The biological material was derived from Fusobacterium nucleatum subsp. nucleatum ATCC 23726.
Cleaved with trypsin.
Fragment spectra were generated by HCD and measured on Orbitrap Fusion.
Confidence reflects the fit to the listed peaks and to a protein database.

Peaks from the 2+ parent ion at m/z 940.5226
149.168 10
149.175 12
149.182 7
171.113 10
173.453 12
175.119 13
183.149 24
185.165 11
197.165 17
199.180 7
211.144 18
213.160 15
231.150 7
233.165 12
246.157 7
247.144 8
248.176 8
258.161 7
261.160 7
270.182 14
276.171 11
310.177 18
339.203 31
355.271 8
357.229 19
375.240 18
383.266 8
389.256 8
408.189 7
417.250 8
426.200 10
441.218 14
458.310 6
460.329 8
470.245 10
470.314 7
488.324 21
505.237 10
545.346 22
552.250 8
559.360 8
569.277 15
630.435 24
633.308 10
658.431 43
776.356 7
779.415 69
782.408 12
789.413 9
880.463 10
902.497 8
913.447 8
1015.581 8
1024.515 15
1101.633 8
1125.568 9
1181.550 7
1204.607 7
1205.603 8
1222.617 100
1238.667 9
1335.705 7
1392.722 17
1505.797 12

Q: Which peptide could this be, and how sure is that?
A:
- KFVLGLPTGSTPLQMYK: very strong

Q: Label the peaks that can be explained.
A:
ion	m/z
LG internal	171.11
LP-CO internal	183.15
VL-CO internal	185.17
LP internal	211.14
VL internal	213.16
FV internal	247.14
a2	248.18
b2-H2O	258.16
VLG internal	270.18
b2	276.17
y2	310.18
PLQ internal	339.20
b3-H2O	357.23
b3	375.24
VLGL internal	383.27
FVLG internal	417.25
y3	441.22
a4	460.33
PLQM internal	470.25
b4-H2O	470.31
b4	488.32
b5	545.35
y4-NH3	552.25
y4	569.28
a6	630.44
PLQMY internal	633.31
b6	658.43
y6	779.42
y7	880.46
y9	1024.52
b11	1101.63
y10	1125.57
y11-H2O	1204.61
y11-H2O iso1	1205.60
y11	1222.62
y12	1335.71
y13	1392.72
y14	1505.80

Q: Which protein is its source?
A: Glucosamine-6-phosphate deaminase (nagB, Q8REG1), residues 33 to 49.

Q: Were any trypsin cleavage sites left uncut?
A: n = 1; after K1.